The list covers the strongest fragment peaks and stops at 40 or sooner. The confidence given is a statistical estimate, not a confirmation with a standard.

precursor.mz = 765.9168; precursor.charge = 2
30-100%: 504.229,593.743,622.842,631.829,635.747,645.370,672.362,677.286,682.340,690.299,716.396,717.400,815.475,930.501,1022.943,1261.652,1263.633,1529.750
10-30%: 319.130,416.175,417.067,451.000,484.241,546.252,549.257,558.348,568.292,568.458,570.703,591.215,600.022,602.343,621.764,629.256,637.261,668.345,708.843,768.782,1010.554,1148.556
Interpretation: AVVLW(diox)DVASGQVVR - 0.40; or something unlisted - 0.60
Peak assignments: 546.25 internal-VLW(diox)D, 645.37 y6, 672.36 y12-NH3++, 716.40 y7, 815.48 y8, 930.50 y9, 1148.56 y10, 1261.65 y11

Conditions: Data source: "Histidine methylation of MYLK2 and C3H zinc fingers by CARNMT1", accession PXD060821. Species in the dataset: Caenorhabditis elegans and Homo sapiens. Conditions of this sample: strain: Flp-In T-REx 293 (HEK293-derived). Digest: trypsin. Data acquired on timsTOF Pro.